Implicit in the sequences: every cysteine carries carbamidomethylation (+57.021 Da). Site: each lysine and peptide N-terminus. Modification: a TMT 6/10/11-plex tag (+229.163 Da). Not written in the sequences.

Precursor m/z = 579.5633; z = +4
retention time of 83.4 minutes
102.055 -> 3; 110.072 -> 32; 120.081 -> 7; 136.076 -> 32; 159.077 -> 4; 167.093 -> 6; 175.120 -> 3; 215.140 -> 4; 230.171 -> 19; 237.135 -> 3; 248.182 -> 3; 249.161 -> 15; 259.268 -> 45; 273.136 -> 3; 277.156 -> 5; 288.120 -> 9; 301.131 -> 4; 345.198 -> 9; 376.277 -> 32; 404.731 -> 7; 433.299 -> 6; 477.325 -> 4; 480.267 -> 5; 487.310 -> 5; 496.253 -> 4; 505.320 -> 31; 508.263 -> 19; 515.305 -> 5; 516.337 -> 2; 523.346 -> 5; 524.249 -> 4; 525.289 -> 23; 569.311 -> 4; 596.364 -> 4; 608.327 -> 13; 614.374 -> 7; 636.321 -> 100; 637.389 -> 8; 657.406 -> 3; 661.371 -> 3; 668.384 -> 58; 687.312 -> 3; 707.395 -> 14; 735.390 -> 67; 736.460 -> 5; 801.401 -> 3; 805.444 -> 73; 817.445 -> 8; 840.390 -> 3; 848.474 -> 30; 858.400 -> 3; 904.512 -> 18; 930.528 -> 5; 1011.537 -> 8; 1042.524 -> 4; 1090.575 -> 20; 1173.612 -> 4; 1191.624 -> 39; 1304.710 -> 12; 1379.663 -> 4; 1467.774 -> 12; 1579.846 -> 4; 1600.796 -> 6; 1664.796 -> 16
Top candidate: DYQVLYITGEVHYEK
Probability correct: 99%
Modified residues: only the fixed ones
Molecular formula: C102[13C]8H165N21[15N]2O31
Monoisotopic mass: 2314.2251 Da
Error: -0.4 ppm
Bond coverage: 13 of 14
From protein: UDP-N-acetylglucosamine--N-acetylmuramyl-(pentapeptide) pyrophosphoryl-undecaprenol N-acetylglucosamine transferase (murG, P37585)
Measured neutral mass: 2314.224 Da
Order not shown by the fragments: G9-E10
Annotated peaks: 636.321 (b3+), 805.444 (y4+), 735.390 (b4+), 668.384 (y3+), 1191.624 (y8+), 376.277 (y1+), 110.072 (immonium H), 136.076 (immonium Y), 505.320 (y2+), 848.474 (b5+), 1090.575 (y7+), 230.171 (intact tag), 508.263 (b2+), 904.512 (y5+), 249.161 (internal-LY-CO), 707.395 (a4+), 608.327 (a3+), 1304.710 (y9+), 1467.774 (y10+), 288.120 (internal-TGE), 345.198 (b1+), 1011.537 (b6+), 277.156 (internal-LY), 487.310 (y2-H2O+), 480.267 (a2+), 159.077 (internal-TG), 215.140 (internal-IT), 1173.612 (y8-H2O+), 301.131 (internal-HY), 237.135 (internal-VH), 102.055 (immonium E), 273.136 (internal-HY-CO)

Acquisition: Species sampled: Bacillus subtilis PY79. Experimental condition: strain: PY79; material: mature spores; extract: high pH reversed-phase peptide fraction; fraction: 3. Enzymatic digestion was performed using trypsin. The experiment used Orbitrap Fusion as its mass spectrometer.